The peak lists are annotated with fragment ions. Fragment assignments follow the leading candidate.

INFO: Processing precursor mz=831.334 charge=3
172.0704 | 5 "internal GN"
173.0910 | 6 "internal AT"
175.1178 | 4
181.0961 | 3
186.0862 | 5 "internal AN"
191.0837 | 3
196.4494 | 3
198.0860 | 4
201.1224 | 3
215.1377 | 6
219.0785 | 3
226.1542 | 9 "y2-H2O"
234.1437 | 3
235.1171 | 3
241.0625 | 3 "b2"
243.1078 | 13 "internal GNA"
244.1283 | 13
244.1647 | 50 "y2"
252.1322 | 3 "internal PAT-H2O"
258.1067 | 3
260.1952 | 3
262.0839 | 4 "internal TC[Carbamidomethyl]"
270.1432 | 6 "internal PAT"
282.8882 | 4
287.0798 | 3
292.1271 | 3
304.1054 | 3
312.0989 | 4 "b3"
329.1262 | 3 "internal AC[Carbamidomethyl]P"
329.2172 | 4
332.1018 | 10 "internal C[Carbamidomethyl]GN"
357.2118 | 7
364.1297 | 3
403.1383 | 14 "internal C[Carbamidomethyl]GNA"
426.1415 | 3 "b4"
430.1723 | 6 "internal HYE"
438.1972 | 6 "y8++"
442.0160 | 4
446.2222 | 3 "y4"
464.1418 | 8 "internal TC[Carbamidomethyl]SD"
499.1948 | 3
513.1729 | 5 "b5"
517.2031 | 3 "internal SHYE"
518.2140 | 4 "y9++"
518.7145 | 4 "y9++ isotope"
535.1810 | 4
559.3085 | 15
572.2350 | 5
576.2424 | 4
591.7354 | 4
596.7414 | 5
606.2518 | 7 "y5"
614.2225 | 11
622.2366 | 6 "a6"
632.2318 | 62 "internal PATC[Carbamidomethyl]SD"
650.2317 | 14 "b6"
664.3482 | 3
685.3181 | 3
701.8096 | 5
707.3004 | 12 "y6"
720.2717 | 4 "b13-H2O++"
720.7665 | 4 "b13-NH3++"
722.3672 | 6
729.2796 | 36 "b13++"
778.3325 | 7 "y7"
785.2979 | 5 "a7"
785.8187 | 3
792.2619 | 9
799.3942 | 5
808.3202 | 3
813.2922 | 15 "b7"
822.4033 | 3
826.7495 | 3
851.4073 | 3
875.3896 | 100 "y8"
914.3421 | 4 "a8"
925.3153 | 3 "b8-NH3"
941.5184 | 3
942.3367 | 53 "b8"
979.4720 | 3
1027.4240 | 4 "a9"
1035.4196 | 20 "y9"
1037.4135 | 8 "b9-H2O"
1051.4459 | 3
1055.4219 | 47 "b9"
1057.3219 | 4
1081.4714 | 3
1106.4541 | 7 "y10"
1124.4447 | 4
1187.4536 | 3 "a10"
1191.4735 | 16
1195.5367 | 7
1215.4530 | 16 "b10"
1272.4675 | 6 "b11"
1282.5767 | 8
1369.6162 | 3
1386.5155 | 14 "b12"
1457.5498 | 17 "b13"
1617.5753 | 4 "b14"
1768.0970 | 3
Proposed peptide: C[Pyro-carbamidomethyl]PANSHYELC[Carbamidomethyl]GNAC[Carbamidomethyl]PATC[Carbamidomethyl]SDPK (likely, 75%)

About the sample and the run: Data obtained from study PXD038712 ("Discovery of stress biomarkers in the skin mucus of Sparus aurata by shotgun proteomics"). The biological source of the sample is Sparus aurata. Conditions of this sample: material: skin mucus; treatment: hypoxia. Enzyme used for proteolysis: trypsin. MS instrument: Q Exactive.